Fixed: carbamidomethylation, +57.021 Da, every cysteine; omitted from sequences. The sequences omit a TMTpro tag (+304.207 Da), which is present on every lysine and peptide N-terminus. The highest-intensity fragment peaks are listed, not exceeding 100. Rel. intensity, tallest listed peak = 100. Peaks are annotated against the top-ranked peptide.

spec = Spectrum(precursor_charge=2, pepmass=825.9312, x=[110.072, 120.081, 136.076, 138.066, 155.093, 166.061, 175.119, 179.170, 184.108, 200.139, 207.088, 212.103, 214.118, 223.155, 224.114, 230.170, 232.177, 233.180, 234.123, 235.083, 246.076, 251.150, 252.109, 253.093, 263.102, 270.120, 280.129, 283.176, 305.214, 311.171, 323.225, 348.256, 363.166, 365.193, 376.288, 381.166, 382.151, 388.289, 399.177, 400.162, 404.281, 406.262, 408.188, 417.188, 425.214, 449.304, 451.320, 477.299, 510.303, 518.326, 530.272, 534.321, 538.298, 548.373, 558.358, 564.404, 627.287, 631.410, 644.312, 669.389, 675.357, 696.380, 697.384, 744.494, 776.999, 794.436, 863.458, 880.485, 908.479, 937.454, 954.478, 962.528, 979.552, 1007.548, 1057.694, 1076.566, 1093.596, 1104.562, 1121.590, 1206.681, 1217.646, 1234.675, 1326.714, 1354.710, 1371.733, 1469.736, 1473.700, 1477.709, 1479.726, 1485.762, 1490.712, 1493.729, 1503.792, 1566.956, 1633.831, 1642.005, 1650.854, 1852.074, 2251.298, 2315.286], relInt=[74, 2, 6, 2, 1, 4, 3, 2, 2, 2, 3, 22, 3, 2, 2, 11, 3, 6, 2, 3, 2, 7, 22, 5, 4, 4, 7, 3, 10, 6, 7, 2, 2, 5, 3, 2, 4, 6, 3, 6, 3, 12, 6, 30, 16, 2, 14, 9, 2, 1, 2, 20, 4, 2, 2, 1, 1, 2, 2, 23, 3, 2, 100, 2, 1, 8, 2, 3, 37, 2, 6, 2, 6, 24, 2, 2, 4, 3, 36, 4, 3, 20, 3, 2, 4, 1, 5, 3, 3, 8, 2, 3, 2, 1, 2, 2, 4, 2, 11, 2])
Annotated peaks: 280.129 [y2] | 417.188 [y3] | 530.272 [y4] | 644.312 [y5] | 954.478 [y8] | 406.262 [b1] | 477.299 [b2] | 534.321 [b3] | 697.384 [b4] | 794.436 [b5] | 908.479 [b6] | 1007.548 [b7] | 1121.590 [b8] | 1234.675 [b9] | 1371.733 [b10] | 263.102 [y2-NH3] | 399.177 [y3-H2O] | 400.162 [y3-NH3] | 627.287 [y5-NH3] | 937.454 [y8-NH3] | 1104.562 [b8-NH3] | 1217.646 [b9-NH3] | 1354.710 [b10-NH3] | 449.304 [a2] | 669.389 [a4] | 880.485 [a6] | 979.552 [a7] | 1093.596 [a8] | 1206.681 [a9] | 1650.854 [prec] | 184.108 [int. PN-CO] | 212.103 [int. PN] | 214.118 [int. NV] | 223.155 [int. IH-CO] | 224.114 [int. HN-CO] | 251.150 [int. IH] | 252.109 [int. HN] | 311.171 [int. PNV] | 365.193 [int. NIH] | 425.214 [int. PNVN] | 538.298 [int. PNVNI] | 675.357 [int. PNVNIH] | 110.072 [immonium H] | 120.081 [immonium F] | 136.076 [immonium Y] | 305.214 [tag ion]
Likeliest peptide: TAGYPNVNIHNF (99%)
Chemical formula: C69[13C]7H112N18[15N]2O21 | Error: -0.5 ppm | Intensity explained: 76% | Bonds covered: 10 of 11 | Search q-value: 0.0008 | Protein: Spectrin beta chain (LOC103066834, A0A9F2N7W4) | Residues: 187-198 | Neutral mass: 1649.848 Da | Cleavage: one end was not made by the enzyme | Order not fixed by the main ion series: N11-F12

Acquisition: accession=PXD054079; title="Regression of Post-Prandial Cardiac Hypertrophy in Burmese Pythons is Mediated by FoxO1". The analysed material came from Python bivittatus. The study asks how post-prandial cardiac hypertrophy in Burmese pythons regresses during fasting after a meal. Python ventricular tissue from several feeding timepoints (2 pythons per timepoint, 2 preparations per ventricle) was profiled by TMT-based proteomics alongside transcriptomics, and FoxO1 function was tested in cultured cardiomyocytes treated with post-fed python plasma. Experimental condition: material: heart ventricle tissue; mixed: pooled feeding timepoints (TMT multiplex). Enzyme: trypsin. Which instrument? Q Exactive HF-X. Charge deconvolution was applied to those fragments whose charge was readable.